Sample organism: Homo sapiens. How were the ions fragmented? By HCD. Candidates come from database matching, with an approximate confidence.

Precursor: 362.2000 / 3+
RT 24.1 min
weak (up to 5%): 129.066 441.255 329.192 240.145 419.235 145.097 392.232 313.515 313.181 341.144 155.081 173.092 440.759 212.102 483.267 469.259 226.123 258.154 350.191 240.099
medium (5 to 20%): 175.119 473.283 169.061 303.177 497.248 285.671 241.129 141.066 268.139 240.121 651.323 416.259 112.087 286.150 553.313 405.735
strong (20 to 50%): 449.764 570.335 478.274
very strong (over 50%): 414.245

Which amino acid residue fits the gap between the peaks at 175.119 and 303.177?
Difference 128.058, in line with glutamine (Q) (residue mass 128.059).

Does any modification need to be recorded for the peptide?
No, there is none to report.

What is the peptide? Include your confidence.
EGATRPGLQR
Confidence: almost certain

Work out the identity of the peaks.
112.087 (imm. R-NH3), 129.066 (internal-GA), 145.097 (internal-AT-CO), 155.081 (internal-PG), 169.061 (b2-H2O), 173.092 (internal-AT), 175.119 (y1), 240.099 (b3-H2O), 240.145 (internal-TR-H2O), 258.154 (internal-TR), 285.671 (y5++), 286.150 (y2-NH3), 303.177 (y2), 329.192 (internal-ATR), 341.144 (b4-H2O), 405.735 (y7-NH3++), 414.245 (y7++), 416.259 (y3), 440.759 (y8-H2O++), 441.255 (y8-NH3++), 449.764 (y8++), 473.283 (y4), 478.274 (y9++), 497.248 (b5-H2O), 553.313 (y5-NH3), 570.335 (y5), 651.323 (b7-H2O)